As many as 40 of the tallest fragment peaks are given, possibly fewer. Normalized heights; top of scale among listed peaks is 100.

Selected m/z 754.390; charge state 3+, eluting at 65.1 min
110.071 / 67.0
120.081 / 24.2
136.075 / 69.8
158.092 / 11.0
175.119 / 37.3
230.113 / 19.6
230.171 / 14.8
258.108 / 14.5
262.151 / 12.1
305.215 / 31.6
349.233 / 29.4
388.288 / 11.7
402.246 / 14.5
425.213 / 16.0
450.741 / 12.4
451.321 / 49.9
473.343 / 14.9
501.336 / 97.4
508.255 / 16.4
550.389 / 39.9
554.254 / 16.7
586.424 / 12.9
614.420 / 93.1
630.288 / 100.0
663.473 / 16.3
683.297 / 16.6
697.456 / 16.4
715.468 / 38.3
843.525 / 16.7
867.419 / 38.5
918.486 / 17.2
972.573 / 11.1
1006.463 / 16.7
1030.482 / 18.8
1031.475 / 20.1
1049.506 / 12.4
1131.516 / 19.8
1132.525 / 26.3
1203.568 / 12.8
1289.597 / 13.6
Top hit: [TMTpro]-PVLTQESATYIAEEYSR (99%)
Chemical formula: C94[13C]7H158N22[15N]2O34; Theoretical neutral mass: 2260.1548 Da; Explained intensity: 54%; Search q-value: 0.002; Residues the ladder does not order: P1-V2, S7-T9, I11-A12
Peak annotations: {"501.34": "b2+", "614.42": "b3+", "136.08": "imm. Y", "867.42": "y7+", "715.47": "b4+", "175.12": "y1+", "305.22": "intact tag", "230.11": "int TQ", "1030.48": "y8+", "843.53": "b5+", "554.25": "y4+", "683.30": "y5+", "697.46": "b4-H2O+", "425.21": "y3+", "473.34": "a2+", "258.11": "int QE", "1289.60": "y11+", "586.42": "a3+", "262.15": "y2+", "972.57": "b6+", "158.09": "y1-NH3+"}

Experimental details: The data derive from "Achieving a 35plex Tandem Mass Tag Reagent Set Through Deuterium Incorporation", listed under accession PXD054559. Taxonomy: Homo sapiens. The peptides result from digestion with trypsin. Ions fragmented via HCD.